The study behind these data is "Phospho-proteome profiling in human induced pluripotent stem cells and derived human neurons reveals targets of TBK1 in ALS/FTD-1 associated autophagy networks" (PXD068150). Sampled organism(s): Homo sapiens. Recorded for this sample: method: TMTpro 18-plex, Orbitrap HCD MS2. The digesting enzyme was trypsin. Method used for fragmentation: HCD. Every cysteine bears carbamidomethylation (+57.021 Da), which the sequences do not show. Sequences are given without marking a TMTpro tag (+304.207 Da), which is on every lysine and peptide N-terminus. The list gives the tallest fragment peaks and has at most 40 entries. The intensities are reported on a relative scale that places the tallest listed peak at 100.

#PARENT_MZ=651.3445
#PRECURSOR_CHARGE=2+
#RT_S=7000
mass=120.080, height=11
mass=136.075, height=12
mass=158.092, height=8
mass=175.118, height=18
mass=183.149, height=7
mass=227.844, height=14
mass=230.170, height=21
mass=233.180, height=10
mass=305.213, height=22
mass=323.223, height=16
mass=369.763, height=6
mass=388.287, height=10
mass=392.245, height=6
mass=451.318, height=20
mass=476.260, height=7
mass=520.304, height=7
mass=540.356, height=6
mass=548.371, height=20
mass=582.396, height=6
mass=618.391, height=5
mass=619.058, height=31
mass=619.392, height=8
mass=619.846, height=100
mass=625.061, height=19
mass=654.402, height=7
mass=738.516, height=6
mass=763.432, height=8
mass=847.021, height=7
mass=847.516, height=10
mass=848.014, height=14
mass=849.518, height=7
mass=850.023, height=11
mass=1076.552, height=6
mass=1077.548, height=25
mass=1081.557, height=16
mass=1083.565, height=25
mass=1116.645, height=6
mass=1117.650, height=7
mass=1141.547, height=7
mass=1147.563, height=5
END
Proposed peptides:
  SQIEAM[Oxidation]FR (highly likely)
Precursor mass error: -2.0 ppm; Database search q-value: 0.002; Protein: Unhealthy ribosome biogenesis protein 2 homolog (URB2, Q14146); Order taken from the database: I3-F7
Explained peaks: 175.118 y1 +R, 392.245 b1 +S, 520.304 b2 +Q, 158.092 y1-NH3, 476.260 y4-CH4SO, 120.080 F immonium, 305.213 cleaved tag